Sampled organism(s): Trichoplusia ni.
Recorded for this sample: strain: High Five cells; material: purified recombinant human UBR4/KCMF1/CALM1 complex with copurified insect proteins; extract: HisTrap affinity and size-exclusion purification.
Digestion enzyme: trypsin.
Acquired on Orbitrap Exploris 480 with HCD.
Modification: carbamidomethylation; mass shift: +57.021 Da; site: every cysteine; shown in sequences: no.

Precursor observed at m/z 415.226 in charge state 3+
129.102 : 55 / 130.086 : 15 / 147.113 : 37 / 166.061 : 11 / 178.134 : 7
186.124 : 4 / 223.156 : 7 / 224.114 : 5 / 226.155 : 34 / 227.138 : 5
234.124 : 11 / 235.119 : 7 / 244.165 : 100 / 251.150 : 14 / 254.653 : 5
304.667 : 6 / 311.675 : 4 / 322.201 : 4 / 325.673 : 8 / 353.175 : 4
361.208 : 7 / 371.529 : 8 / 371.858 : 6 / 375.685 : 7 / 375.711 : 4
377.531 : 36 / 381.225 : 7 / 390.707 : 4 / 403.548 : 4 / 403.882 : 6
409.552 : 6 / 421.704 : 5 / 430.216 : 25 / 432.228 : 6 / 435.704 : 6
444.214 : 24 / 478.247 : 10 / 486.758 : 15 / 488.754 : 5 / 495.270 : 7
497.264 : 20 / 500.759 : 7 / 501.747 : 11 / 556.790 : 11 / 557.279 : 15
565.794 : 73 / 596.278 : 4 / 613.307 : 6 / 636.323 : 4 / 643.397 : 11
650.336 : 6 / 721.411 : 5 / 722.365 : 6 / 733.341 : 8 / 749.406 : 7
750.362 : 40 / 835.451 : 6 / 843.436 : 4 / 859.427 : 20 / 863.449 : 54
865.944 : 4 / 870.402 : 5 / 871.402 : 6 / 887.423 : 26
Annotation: 147.113 -> y1 | 244.165 -> y2 | 381.225 -> y3 | 495.270 -> y4 | 497.264 -> y8++ | 565.794 -> y9++ | 377.531 -> y9+++ | 251.150 -> b2 | 650.336 -> b5 | 325.673 -> b5++ | 749.406 -> b6 | 863.449 -> b7 | 432.228 -> b7++ | 500.759 -> b8++ | 129.102 -> y1-H2O | 130.086 -> y1-NH3 | 226.155 -> y2-H2O | 227.138 -> y2-NH3 | 478.247 -> y4-NH3 | 488.754 -> y8-NH3++ | 556.790 -> y9-H2O++ | 557.279 -> y9-NH3++ | 223.156 -> a2 | 721.411 -> a6 | 835.451 -> a7 | 409.552 -> prec-NH3+++ | 235.119 -> HP internal
Sequence: LHRENVNHPK
Assignment confidence: 99%
Molecular formula: C53H86N20O15; Cleavages seen: 7 of 9; Protein: Uncharacterized protein LOC113493551 isoform X1 (LOC113493551, A0A7E5VGK8); Location: 31-40; Neutral mass: 1242.656 Da; Residues the ladder does not order: R3-N5